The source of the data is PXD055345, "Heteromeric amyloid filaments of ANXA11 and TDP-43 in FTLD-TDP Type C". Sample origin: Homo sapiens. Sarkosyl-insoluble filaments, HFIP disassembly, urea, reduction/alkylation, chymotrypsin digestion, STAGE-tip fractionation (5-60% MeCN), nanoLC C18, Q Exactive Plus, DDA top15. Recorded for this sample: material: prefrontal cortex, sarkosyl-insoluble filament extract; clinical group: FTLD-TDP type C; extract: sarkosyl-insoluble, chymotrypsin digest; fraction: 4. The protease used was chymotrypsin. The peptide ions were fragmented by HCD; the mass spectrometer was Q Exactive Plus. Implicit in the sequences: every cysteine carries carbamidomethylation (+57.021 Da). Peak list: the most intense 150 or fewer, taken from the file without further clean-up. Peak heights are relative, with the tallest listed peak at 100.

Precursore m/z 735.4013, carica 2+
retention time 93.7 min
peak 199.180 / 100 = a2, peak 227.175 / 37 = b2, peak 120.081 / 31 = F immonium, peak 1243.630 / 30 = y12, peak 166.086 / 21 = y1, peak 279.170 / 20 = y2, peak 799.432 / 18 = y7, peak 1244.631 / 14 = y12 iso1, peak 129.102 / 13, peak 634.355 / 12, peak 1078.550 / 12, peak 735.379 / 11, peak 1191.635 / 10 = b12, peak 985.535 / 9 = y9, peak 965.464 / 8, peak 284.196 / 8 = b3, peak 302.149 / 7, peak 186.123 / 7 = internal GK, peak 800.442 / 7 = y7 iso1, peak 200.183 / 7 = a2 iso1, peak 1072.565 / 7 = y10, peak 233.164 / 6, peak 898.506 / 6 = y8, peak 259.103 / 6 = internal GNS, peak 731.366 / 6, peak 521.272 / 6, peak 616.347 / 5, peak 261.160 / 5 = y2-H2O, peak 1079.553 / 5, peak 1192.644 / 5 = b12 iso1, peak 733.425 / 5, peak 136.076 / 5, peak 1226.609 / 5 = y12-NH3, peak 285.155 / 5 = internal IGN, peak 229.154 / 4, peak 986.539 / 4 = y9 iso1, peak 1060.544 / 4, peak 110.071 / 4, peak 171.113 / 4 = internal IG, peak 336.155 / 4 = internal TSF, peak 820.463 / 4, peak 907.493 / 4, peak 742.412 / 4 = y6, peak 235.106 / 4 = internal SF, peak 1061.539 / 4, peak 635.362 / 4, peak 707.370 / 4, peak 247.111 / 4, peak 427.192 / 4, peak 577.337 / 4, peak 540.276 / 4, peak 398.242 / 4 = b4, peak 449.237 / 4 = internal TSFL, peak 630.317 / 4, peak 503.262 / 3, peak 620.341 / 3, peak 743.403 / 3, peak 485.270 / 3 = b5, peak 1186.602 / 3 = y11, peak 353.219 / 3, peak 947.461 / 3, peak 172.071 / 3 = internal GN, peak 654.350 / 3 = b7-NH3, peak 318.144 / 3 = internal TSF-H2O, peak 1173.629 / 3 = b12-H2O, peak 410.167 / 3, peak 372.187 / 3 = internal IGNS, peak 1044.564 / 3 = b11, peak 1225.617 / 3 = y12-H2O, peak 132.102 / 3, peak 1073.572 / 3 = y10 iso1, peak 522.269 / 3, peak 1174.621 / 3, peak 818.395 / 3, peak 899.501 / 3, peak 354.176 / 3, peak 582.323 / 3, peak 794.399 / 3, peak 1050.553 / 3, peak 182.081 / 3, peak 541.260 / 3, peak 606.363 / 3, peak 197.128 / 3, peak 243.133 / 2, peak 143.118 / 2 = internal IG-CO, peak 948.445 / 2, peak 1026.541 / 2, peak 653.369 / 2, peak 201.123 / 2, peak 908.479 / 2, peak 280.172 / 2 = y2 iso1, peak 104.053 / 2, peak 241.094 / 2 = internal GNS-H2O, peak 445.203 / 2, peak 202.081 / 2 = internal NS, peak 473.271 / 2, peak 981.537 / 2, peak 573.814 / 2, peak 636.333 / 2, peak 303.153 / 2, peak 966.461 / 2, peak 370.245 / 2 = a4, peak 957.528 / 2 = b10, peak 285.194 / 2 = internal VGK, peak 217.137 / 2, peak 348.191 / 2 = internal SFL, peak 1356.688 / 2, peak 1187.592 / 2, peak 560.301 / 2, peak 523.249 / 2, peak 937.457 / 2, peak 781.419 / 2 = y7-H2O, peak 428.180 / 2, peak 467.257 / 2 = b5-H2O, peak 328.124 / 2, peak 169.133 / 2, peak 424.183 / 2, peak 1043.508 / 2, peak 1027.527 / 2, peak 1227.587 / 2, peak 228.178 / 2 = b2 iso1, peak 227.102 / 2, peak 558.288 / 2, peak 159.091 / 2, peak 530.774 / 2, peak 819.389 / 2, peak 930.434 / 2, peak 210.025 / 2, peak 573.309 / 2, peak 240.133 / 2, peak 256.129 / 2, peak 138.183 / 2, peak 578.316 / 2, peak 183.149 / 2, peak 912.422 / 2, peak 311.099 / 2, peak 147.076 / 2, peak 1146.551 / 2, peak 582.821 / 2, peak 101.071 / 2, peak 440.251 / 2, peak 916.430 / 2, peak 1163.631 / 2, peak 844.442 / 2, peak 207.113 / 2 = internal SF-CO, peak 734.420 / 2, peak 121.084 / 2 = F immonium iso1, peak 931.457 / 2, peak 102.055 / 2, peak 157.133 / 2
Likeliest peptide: IIGNSSVGKTSFLF (possible) / LIGNSSVGKTSFLF (possible)
I/L variants: identical fragment masses.